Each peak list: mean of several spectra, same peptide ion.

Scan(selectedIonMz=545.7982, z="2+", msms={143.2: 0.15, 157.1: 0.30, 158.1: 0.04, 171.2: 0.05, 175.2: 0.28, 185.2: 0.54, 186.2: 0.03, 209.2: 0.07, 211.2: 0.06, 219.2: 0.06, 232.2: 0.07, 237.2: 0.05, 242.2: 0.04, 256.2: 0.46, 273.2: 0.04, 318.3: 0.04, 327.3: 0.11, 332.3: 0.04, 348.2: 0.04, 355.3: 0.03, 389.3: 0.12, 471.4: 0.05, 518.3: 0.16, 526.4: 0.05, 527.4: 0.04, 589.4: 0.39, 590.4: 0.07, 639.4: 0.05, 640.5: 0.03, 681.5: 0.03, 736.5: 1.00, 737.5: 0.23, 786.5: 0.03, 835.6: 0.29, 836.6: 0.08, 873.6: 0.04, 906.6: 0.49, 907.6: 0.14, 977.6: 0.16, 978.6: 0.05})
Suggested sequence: LAAVFAEVDR [firm, 99%]
Modifications: none
Backbone bonds with an ion: 8 of 9
Fragment ions: 157.1 [a2 or y1-H2O]; 175.2 [y1]; 185.2 [b2]; 256.2 [b3]; 273.2 [y2-NH3]; 327.3 [a4]; 355.3 [b4]; 389.3 [y3]; 518.3 [y4]; 589.4 [y5]; 590.4 [y5 isotope]; 736.5 [y6]; 737.5 [y6 isotope]; 835.6 [y7]; 836.6 [y7 isotope]; 906.6 [y8]; 907.6 [y8 isotope]; 977.6 [y9]; 978.6 [y9 isotope]

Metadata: The biological source of the sample is Zea mays. Tandem mass spectra were obtained by HCD. Expect fragment mass errors of up to 0.5 m/z.